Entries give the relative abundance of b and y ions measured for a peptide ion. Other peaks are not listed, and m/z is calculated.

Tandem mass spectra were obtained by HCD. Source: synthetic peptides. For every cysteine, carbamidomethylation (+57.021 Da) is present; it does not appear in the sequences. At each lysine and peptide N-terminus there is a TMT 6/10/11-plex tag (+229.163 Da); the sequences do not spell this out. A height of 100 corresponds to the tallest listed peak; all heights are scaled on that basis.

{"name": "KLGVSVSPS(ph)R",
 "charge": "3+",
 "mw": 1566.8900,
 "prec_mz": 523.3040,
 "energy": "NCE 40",
 "ions": {"175.119": [53, "y1"],"294.218": [27, "b1(2+)"],"350.760": [14, "b2(2+)"],"379.270": [46, "b3(2+)"],"428.805": [35, "b4(2+)"],"472.321": [100, "b5(2+)"],"521.855": [47, "b6(2+)"],"565.371": [68, "b7(2+)"],"587.428": [4, "b1"],"943.634": [6, "b5"]}}

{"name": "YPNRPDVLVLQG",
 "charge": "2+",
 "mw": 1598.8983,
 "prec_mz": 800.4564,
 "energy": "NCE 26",
 "ions": {"204.098": [12, "y2"],"317.182": [8, "y3"],"393.234": [29, "b1"],"416.250": [2, "y4"],"486.759": [28, "b6(2+)"],"529.334": [1, "y5"],"536.293": [9, "b7(2+)"],"592.835": [15, "b8(2+)"],"642.369": [47, "b9(2+)"],"698.911": [66, "b10(2+)"],"760.430": [5, "b4"],"762.940": [100, "b11(2+)"],"840.483": [2, "y8"],"972.510": [8, "b6"],"1071.578": [2, "b7"],"1184.662": [7, "b8"],"1207.679": [40, "y11"],"1283.731": [18, "b9"],"1396.815": [15, "b10"]}}

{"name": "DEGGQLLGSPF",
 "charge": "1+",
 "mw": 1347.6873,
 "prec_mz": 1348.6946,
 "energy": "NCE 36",
 "ions": {"263.139": [6, "y2"],"345.197": [20, "b1"],"474.240": [14, "b2"],"531.261": [8, "b3"],"588.283": [21, "b4"],"716.341": [100, "b5"],"829.425": [47, "b6"],"942.509": [19, "b7"],"999.531": [17, "b8"],"1086.563": [5, "b9"]}}

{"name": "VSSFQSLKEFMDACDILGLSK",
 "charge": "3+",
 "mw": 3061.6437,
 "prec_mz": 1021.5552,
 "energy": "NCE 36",
 "ions": {"329.239": [20, "b1"],"376.276": [20, "y1"],"416.271": [9, "b2"],"463.308": [32, "y2"],"503.303": [10, "b3"],"576.392": [12, "y3"],"633.413": [58, "y4"],"650.371": [7, "b4"],"668.405": [19, "b8(2+)"],"732.927": [36, "b9(2+)"],"746.497": [36, "y5"],"778.430": [12, "b5"],"806.461": [21, "b10(2+)"],"859.581": [32, "y6"],"865.462": [12, "b6"],"871.981": [18, "b11(2+)"],"929.495": [93, "b12(2+)"],"965.013": [15, "b13(2+)"],"974.608": [11, "y7"],"978.546": [9, "b7"],"1043.060": [8, "y14(2+)"],"1045.029": [9, "b14(2+)"],"1099.602": [4, "y15(2+)"],"1102.542": [100, "b15(2+)"],"1134.639": [13, "y8"],"1143.118": [8, "y16(2+)"],"1159.084": [20, "b16(2+)"],"1205.676": [35, "y9"],"1207.147": [5, "y17(2+)"],"1215.626": [19, "b17(2+)"],"1244.137": [14, "b18(2+)"],"1280.681": [4, "y18(2+)"],"1300.679": [6, "b19(2+)"],"1320.703": [13, "y10"],"1324.197": [2, "y19(2+)"],"1335.804": [3, "b8"],"1344.195": [2, "b20(2+)"],"1367.713": [16, "y20(2+)"],"1451.744": [8, "y11"],"1464.846": [3, "b9"],"1598.812": [8, "y12"],"1611.915": [2, "b10"],"1727.855": [4, "y13"],"1857.982": [2, "b12"]}}

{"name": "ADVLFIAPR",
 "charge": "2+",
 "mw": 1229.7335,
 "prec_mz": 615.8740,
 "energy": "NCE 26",
 "ions": {"175.119": [20, "y1"],"272.172": [24, "y2"],"301.207": [27, "b1"],"343.209": [18, "y3"],"416.234": [100, "b2"],"456.293": [11, "y4"],"515.303": [19, "b3"],"603.361": [9, "y5"],"628.387": [27, "b4"],"716.445": [22, "y6"],"775.455": [52, "b5"],"815.514": [89, "y7"],"888.539": [45, "b6"],"930.541": [29, "y8"],"959.576": [90, "b7"],"1056.629": [9, "b8"]}}

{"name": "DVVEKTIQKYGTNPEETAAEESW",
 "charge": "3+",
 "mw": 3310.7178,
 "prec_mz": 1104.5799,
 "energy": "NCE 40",
 "ions": {"205.097": [100, "y1"],"292.129": [78, "y2"],"345.197": [76, "b1"],"421.172": [6, "y3"],"444.266": [44, "b2"],"515.321": [20, "b5(2+)"],"543.334": [32, "b3"],"565.845": [26, "b6(2+)"],"622.387": [26, "b7(2+)"],"672.377": [28, "b4"],"686.416": [20, "b8(2+)"],"865.045": [25, "b9(2+)"],"946.577": [20, "b10(2+)"],"975.087": [15, "b11(2+)"],"1025.611": [13, "b12(2+)"],"1029.635": [15, "b5"],"1082.633": [69, "b13(2+)"],"1130.682": [11, "b6"],"1195.680": [11, "b15(2+)"],"1243.766": [6, "b7"],"1260.202": [13, "b16(2+)"],"1310.725": [4, "b17(2+)"],"1346.244": [4, "b18(2+)"],"1371.825": [9, "b8"]}}

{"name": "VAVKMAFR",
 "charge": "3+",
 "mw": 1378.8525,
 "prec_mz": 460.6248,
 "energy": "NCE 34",
 "ions": {"175.119": [77, "y1"],"322.187": [4, "y2"],"329.239": [18, "b1"],"393.224": [3, "y3"],"400.276": [11, "b2"],"428.805": [63, "b4(2+)"],"441.265": [7, "y5(2+)"],"490.799": [8, "y6(2+)"],"494.325": [55, "b5(2+)"],"499.344": [5, "b3"],"524.265": [4, "y4"],"526.318": [46, "y7(2+)"],"529.843": [100, "b6(2+)"],"603.378": [48, "b7(2+)"],"1051.628": [2, "y7"]}}